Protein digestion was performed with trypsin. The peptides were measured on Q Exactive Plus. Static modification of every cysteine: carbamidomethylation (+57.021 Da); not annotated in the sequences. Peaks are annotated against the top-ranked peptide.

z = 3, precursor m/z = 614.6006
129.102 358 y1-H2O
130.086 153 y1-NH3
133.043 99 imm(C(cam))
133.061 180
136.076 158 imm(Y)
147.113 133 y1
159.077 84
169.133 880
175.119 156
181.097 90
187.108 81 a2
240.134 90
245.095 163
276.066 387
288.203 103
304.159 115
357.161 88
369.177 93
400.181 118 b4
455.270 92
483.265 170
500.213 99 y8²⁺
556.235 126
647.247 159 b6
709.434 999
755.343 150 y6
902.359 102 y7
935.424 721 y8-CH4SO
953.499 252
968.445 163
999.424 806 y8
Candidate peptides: {"VDGQSCPVPM(ox)MYQEGK": "favoured, 75%", "VDGQSCPVPMM(ox)YQEGK": "outside chance, 10%"}
Same sequence; the site is what is uncertain.
Neutral mass: 1840.780 Da